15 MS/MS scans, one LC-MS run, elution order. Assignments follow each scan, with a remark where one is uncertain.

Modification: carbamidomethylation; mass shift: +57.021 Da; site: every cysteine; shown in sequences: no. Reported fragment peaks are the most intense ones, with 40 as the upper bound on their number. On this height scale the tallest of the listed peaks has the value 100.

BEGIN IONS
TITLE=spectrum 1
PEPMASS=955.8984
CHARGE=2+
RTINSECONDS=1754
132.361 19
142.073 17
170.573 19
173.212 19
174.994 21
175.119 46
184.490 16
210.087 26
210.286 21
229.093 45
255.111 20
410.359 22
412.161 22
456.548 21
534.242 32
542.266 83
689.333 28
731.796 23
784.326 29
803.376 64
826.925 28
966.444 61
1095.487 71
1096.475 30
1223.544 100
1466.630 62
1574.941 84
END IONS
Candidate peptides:
1. NNTDNEQEYNFHTER, 99%
Interpreted peaks: 175.12 [y1], 229.09 [b2], 542.27 [y4], 689.33 [y5], 803.38 [y6], 966.44 [y7], 1095.49 [y8], 1223.54 [y9], 1466.63 [y11]

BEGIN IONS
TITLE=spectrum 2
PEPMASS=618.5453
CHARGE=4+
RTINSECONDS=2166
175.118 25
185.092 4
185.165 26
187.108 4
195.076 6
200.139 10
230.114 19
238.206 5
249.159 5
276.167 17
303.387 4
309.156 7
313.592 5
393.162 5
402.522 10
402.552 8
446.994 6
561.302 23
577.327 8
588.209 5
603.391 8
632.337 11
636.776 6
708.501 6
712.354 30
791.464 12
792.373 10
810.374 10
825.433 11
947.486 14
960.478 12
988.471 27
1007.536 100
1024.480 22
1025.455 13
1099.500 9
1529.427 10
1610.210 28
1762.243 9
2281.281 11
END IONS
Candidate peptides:
1. HKETGEQIYPSPPNTCAGVETR, 90%
Interpreted peaks: 175.12 [y1], 276.17 [y2], 309.16 [int(PPN)], 561.30 [y5], 632.34 [y6], 792.37 [y7], 810.37 [b7], 988.47 [y18^2], 1025.46 [b19-NH3^2]

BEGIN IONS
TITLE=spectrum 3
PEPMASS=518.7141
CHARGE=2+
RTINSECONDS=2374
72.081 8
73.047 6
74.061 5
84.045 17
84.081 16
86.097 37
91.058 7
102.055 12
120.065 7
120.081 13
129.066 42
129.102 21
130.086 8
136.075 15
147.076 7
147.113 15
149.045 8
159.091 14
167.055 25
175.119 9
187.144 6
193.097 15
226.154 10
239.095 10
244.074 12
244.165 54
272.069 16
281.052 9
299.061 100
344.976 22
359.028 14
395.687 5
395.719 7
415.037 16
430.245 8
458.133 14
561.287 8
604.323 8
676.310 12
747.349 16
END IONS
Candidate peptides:
1. ECADMWPK, 99%
Interpreted peaks: 84.05 [imm(E-H2O)], 84.08 [imm(K-NH3)], 102.06 [a1], 129.10 [y1-H2O], 130.09 [y1-NH3], 147.11 [y1], 159.09 [imm(W)], 226.15 [y2-H2O], 244.17 [y2], 272.07 [b2-H2O], 430.25 [y3], 458.13 [b4-H2O], 561.29 [y4], 676.31 [y5], 747.35 [y6]

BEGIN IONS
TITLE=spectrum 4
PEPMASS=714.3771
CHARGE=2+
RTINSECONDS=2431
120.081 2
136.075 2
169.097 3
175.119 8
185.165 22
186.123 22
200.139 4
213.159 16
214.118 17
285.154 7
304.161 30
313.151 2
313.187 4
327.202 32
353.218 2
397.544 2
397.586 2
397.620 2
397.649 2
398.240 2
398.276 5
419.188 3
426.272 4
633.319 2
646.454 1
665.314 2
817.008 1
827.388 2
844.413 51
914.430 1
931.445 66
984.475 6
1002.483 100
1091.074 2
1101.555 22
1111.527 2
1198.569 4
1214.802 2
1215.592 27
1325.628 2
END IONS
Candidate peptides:
1. LVNVASPNTIDER, 99%
Interpreted peaks: 175.12 [y1], 185.17 [a2], 186.12 [int(VN-CO)], 213.16 [b2], 214.12 [int(VN)], 285.15 [int(NVA)], 304.16 [y2], 313.15 [int(PNT)], 313.19 [int(VNV)], 327.20 [b3], 398.28 [a4], 419.19 [y3], 426.27 [b4], 633.32 [y5], 827.39 [y7-NH3], 844.41 [y7], 931.45 [y8], 984.48 [y9-H2O], 1002.48 [y9], 1101.56 [y10], 1198.57 [y11-NH3], 1215.59 [y11]

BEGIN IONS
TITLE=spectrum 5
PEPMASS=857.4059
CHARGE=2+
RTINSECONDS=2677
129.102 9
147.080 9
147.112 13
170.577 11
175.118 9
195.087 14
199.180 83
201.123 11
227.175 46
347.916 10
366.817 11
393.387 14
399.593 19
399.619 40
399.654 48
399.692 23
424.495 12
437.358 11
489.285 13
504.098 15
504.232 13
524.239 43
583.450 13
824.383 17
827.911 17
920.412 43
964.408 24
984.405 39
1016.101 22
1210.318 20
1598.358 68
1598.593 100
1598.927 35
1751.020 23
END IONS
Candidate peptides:
1. LLTSSDLCSNVTEM(+15.99)K, 90%
Interpreted peaks: 129.10 [y1-H2O], 147.11 [y1], 199.18 [a2], 227.18 [b2], 524.24 [y4], 824.38 [y7], 920.41 [y8-CH4SO], 984.41 [y8]

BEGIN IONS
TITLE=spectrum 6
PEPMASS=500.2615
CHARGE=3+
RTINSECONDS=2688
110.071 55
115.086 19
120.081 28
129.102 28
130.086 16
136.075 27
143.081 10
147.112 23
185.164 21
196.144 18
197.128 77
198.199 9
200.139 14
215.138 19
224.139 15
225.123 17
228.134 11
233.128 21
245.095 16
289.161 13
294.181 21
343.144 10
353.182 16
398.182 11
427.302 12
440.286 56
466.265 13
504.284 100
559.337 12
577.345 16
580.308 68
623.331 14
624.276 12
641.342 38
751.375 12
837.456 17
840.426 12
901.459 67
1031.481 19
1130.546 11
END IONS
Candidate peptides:
1. QLELNPYHPM(+15.99)IK, 90%
Interpreted peaks: 110.07 [imm(H)], 129.10 [y1-H2O], 130.09 [y1-NH3], 136.08 [imm(Y)], 147.11 [y1], 200.14 [int(LN-CO)], 224.14 [b2-H2O], 225.12 [b2-NH3], 228.13 [int(LN)], 245.10 [int(PM(+15.99))], 353.18 [b3-H2O], 398.18 [int(PYH)], 440.29 [y4-CH4SO], 466.27 [b4-H2O], 504.28 [y4], 577.35 [y5-CH4SO], 580.31 [b5-H2O], 641.34 [y5], 837.46 [y7-CH4SO], 840.43 [b7-H2O], 901.46 [y7]

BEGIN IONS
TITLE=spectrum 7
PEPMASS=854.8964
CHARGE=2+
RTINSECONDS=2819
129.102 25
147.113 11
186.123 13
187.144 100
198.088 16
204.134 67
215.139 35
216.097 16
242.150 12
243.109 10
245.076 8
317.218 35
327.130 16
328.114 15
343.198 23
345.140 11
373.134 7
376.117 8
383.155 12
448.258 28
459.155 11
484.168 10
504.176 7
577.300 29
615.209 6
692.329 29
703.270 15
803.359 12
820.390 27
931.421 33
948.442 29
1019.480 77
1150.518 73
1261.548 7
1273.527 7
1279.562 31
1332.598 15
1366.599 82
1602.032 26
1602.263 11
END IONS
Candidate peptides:
1. TLQSEMAQQDEMIGK, 99%
Interpreted peaks: 129.10 [y1-H2O], 147.11 [y1], 186.12 [y2-H2O], 187.14 [a2], 198.09 [int(QS-H2O)], 204.13 [y2], 215.14 [b2], 216.10 [int(QS)], 242.15 [int(LQ)], 245.08 [int(DE)], 317.22 [y3], 327.13 [int(QSE-H2O)], 343.20 [b3], 345.14 [int(QSE)], 373.13 [int(QDE)], 376.12 [int(DEM)], 448.26 [y4], 504.18 [int(QDEM)], 577.30 [y5], 692.33 [y6], 803.36 [y7-NH3], 820.39 [y7], 931.42 [y8-NH3], 948.44 [y8], 1019.48 [y9], 1150.52 [y10], 1279.56 [y11], 1366.60 [y12]

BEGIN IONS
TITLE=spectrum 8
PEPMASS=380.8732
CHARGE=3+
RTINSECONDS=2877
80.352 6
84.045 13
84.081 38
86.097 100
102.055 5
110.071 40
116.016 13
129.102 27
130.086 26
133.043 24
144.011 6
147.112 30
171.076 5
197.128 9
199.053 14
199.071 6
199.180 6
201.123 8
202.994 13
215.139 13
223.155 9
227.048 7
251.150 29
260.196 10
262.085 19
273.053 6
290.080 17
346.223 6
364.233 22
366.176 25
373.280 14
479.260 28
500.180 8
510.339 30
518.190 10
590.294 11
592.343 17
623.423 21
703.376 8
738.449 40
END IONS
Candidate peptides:
1. CEIDLHLIK, 99%
Interpreted peaks: 84.05 [imm(E-H2O)], 84.08 [imm(K-NH3)], 86.10 [imm(L/I)], 102.06 [imm(E)], 110.07 [imm(H)], 129.10 [y1-H2O], 130.09 [y1-NH3], 133.04 [a1], 147.11 [y1], 223.16 [int(LH-CO)], 251.15 [int(LH)], 260.20 [y2], 262.09 [a2], 290.08 [b2], 364.23 [int(LHL)], 366.18 [int(DLH)], 373.28 [y3], 479.26 [int(IDLH)], 500.18 [b4-H2O], 510.34 [y4], 518.19 [b4], 623.42 [y5], 738.45 [y6]

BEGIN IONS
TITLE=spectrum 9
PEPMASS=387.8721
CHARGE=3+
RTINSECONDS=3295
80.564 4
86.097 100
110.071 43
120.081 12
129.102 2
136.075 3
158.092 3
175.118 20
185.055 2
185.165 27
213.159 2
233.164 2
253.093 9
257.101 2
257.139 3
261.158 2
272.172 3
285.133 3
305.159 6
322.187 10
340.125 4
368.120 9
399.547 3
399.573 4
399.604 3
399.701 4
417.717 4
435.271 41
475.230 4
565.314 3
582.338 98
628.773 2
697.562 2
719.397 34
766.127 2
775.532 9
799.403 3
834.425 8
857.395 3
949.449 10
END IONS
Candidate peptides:
1. LVDLTTSQER, 60%
Interpreted peaks: 86.10 [imm(L/I)], 158.09 [y1-NH3], 175.12 [y1], 185.17 [a2], 213.16 [b2], 417.72 [y7^2], 475.23 [y8^2], 834.43 [y7], 949.45 [y8]

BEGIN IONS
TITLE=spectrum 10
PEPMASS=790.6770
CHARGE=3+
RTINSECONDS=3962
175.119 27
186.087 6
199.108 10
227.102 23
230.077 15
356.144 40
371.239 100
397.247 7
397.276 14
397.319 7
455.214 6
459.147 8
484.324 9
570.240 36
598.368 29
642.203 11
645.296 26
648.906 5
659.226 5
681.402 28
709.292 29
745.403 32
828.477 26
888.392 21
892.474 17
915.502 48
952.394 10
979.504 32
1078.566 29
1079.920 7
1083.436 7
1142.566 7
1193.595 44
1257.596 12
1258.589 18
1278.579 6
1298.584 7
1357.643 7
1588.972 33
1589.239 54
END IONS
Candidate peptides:
1. DNNDAEPEEVDYSFM(+15.99)NLPVR, 99%
Interpreted peaks: 175.12 [y1], 230.08 [b2], 356.14 [int(EPE)], 371.24 [y3], 455.21 [int(PEEV)], 459.15 [b4], 484.32 [y4], 570.24 [int(PEEVD)], 598.37 [y5], 642.20 [b6-NH3], 659.23 [b6], 681.40 [y6-CH4SO], 745.40 [y6], 828.48 [y7-CH4SO], 892.47 [y7], 915.50 [y8-CH4SO], 979.50 [y8], 1078.57 [y9-CH4SO], 1142.57 [y9], 1193.60 [y10-CH4SO], 1257.60 [y10]

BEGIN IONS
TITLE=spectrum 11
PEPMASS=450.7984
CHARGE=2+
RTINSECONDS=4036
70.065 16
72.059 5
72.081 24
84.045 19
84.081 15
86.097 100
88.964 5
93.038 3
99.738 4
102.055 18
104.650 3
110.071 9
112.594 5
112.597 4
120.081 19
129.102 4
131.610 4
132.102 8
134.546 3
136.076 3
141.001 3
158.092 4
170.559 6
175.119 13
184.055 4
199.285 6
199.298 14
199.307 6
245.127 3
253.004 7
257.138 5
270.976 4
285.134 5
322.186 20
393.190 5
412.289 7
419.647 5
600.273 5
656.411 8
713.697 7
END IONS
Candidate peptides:
1. KAIVPFIL, 90%
Interpreted peaks: 70.07 [imm(P)], 72.08 [imm(V)], 84.08 [imm(K-NH3)], 86.10 [imm(L/I)], 120.08 [imm(F)], 132.10 [y1], 245.13 [int(PF)], 412.29 [b4], 656.41 [b6]

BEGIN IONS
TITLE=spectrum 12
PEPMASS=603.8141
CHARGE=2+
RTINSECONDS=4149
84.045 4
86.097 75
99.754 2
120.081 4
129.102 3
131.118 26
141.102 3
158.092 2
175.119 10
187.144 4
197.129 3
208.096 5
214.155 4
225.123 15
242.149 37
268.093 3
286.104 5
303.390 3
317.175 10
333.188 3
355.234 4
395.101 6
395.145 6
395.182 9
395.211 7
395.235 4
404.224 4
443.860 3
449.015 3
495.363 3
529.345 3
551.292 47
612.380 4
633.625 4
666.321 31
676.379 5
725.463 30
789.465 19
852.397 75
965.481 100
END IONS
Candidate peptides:
1. LQLWDFATGR, 99%
Interpreted peaks: 84.05 [imm(Q-NH3)], 86.10 [imm(L/I)], 120.08 [imm(F)], 158.09 [y1-NH3], 175.12 [y1], 214.16 [a2], 225.12 [b2-NH3], 242.15 [b2], 333.19 [y3], 355.23 [b3], 404.22 [y4], 551.29 [y5], 666.32 [y6], 852.40 [y7], 965.48 [y8]

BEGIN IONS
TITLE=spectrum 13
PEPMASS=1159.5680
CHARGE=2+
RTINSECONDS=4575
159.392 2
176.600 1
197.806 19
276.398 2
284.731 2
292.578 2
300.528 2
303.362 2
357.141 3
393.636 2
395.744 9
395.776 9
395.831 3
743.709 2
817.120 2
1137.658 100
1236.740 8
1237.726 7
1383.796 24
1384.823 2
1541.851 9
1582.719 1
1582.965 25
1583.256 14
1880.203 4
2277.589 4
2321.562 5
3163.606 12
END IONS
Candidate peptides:
1. M(+15.99)SDPSGDASAFVPPATVLLEAAR, 60%
Interpreted peaks: 357.14 [int(DPSG)], 1137.66 [y11], 1236.74 [y12], 1383.80 [y13], 1541.85 [y15]

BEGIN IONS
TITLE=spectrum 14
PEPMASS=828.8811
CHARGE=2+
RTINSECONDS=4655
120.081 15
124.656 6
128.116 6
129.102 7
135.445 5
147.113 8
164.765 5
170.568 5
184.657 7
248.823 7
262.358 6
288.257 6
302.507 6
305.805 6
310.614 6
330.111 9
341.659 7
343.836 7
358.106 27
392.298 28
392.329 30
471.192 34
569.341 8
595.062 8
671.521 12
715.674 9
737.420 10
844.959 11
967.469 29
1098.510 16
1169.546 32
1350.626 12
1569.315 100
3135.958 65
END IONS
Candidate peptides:
1. CDVLAMDDVNYTIK, 90%
Interpreted peaks: 129.10 [y1-H2O], 147.11 [y1], 737.42 [y6], 967.47 [y8], 1098.51 [y9], 1169.55 [y10]

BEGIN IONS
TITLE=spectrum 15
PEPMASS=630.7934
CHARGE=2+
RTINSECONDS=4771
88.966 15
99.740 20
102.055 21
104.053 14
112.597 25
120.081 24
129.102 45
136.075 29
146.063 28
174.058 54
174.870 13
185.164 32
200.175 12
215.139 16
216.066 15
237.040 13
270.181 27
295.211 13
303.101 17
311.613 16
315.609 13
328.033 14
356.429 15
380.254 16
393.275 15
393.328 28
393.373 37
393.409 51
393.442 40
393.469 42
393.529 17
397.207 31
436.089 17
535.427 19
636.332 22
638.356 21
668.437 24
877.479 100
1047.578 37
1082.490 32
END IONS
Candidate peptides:
1. (+42.01)-MELSDVFYSK, 90%
Interpreted peaks: 102.06 [imm(E)], 104.05 [imm(M)], 120.08 [imm(F)], 129.10 [y1-H2O], 136.08 [imm(Y)], 146.06 [a1], 174.06 [b1], 303.10 [b2], 397.21 [y3]

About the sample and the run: The sample derives from Schistosoma mansoni. Conditions of this sample: material: esophageal fragment of adult worm; time: adult, 45 days after mouse infection. Protease for the digest: trypsin. Instrument: Q Exactive HF.